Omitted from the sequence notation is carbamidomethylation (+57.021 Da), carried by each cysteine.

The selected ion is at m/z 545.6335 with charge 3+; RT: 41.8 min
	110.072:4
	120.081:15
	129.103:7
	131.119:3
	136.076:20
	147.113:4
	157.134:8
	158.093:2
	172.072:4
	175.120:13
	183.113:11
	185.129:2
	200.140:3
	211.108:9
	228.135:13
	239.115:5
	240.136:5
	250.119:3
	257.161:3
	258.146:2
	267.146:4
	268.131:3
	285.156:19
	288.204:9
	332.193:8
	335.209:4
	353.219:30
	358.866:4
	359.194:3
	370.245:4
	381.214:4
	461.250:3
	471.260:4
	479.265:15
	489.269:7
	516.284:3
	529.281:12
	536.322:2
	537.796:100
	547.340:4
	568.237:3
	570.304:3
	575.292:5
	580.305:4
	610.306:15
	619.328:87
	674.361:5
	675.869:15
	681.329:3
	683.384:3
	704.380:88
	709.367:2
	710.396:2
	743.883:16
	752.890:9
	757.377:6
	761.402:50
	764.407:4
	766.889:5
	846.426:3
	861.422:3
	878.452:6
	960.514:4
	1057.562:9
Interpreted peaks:
175.120: y1+
461.250: y4+
575.292: y5+
674.361: y6+
489.269: y8++
537.796: y9++
619.328: y10++
675.869: y11++
704.380: y12++
761.402: y13++
228.135: b2+
285.156: b3+
158.093: y1-NH3+
1057.562: y9-NH3+
529.281: y9-NH3++
752.890: y13-NH3++
211.108: b2-NH3+
267.146: b3-H2O+
268.131: b3-NH3+
381.214: b4-NH3+
200.140: a2+
257.161: a3+
172.072: int. NG
120.081: immonium F
136.076: immonium Y
Putative peptide: LNGLYPFRVNSAQR (confidence 99%)
Modified residues: none; Mass error: +6.0 ppm; Share of listed intensity explained: 69%; Backbone bonds with an ion: 10 of 13; From protein: Plasminogen activator inhibitor 2 (SERPINB2, P05120); Species: Homo sapiens; Measured neutral mass: 1633.879 Da; Residues the ladder does not order: F7-R8, S11-Q13

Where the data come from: Sample organism: Homo sapiens. The digestion used trypsin. The fragments were produced by HCD.